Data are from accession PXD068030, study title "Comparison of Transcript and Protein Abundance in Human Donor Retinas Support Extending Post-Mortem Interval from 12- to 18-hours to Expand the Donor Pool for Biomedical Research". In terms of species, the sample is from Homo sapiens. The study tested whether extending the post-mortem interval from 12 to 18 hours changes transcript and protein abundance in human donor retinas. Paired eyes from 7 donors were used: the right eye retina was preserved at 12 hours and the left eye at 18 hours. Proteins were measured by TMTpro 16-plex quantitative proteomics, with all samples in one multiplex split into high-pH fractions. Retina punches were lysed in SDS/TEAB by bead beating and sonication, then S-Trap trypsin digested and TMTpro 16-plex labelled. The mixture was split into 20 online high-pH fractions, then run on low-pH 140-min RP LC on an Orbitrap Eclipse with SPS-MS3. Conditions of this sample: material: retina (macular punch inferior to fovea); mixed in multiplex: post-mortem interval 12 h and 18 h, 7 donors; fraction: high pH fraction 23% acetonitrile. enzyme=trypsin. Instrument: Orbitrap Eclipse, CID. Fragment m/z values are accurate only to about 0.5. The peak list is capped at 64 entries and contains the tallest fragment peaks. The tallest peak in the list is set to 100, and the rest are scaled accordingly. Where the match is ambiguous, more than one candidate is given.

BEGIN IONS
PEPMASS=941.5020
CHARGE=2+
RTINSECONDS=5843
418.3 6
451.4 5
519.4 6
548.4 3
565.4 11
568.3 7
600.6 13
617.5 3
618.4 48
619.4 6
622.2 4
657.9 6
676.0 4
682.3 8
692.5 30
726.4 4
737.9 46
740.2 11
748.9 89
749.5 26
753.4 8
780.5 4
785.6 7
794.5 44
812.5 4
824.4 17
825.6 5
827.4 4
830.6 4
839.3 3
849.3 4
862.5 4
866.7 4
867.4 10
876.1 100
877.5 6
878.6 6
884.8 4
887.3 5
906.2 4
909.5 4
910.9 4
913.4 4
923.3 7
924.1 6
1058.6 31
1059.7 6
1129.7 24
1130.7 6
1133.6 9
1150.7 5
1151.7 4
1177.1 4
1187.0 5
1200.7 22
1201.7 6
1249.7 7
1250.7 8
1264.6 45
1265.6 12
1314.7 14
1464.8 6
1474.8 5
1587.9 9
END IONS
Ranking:
1. [+304.2071]-LTVPDDIAANC[+57.0215]IYL | 99%
PTMs: a TMTpro tag on the N-terminus and carbamidomethylation on C11
Precursor mass error: +0.9 ppm
Matched intensity: 38%
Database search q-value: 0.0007
Protein match: N(G),N(G)-dimethylarginine dimethylaminohydrolase 1 (DDAH1, O94760)
Taxon: Homo sapiens
Peptide ends: one end was not made by the enzyme
Order taken from the database: P4-D5, D6-I7, Y13-L14
Explained peaks:
618.4 b3+
1264.6 y11+
1058.6 b7+
1129.7 b8+
1200.7 b9+
824.4 y7+
1314.7 b10+
600.6 b3-H2O+
1265.6 y11+ 13C
1587.9 b12+
682.3 y5+
753.4 y6+
568.3 y4+
1059.7 b7+ 13C
418.3 b1+
619.4 b3+ 13C
1464.8 y13+
1130.7 b8+ 13C
519.4 b2+
1201.7 b9+ 13C
1474.8 b11+
825.6 y7+ 13C
830.6 b5+
812.5 b5-H2O+